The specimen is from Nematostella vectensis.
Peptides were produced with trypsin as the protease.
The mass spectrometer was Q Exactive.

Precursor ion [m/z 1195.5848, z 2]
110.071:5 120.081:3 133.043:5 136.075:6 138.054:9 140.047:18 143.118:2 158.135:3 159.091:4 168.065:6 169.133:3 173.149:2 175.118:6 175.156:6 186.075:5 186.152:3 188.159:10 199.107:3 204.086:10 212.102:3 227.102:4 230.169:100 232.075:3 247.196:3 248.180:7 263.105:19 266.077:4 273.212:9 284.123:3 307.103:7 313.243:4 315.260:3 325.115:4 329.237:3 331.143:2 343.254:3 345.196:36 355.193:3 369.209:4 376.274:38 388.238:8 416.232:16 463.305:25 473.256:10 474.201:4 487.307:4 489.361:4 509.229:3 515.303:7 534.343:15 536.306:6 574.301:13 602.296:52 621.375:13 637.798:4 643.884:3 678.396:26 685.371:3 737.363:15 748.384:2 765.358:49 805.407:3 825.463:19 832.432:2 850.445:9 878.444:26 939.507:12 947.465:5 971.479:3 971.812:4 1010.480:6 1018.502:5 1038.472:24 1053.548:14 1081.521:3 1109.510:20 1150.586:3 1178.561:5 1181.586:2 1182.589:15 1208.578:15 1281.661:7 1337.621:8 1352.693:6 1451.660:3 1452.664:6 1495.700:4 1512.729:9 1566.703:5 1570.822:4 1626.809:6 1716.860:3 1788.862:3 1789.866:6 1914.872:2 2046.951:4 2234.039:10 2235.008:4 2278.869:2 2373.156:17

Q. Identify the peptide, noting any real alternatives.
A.
- (tmt)-DAGEYIC(cam)AVENNFGSASK(tmt) (99%)

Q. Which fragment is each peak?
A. {"y1": 376.27, "y2": 463.31, "y3": 534.34, "y4": 621.38, "y5": 678.40, "y6": 825.46, "y7": 939.51, "y8": 1053.55, "y9": 1182.59, "y10": 1281.66, "y11": 1352.69, "y12": 1512.73, "y14": 1788.86, "b1": 345.20, "b2": 416.23, "b3": 473.26, "b4": 602.30, "b5": 765.36, "b6": 878.44, "b7": 1038.47, "b8": 1109.51, "b9": 1208.58, "b10": 1337.62, "b11": 1451.66, "y12-NH3": 1495.70, "a2": 388.24, "a4": 574.30, "a5": 737.36, "a6": 850.45, "a7": 1010.48, "a8": 1081.52, "int C(cam)A": 232.08, "int C(cam)AV": 331.14, "imm. F": 120.08, "imm. C(cam)": 133.04, "imm. Y": 136.08, "cleaved tag": 230.17, "y14 13C": 1789.87}

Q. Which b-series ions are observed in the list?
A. b1, b2, b3, b4, b5, b6, b7, b8, b9, b10 and b11.

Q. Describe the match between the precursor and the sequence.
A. Theory gives m/z 1195.5886; the error is then -3.1 ppm.

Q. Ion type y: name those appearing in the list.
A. y1, y2, y3, y4, y5, y6, y7, y8, y9, y10, y11, y12 and y14.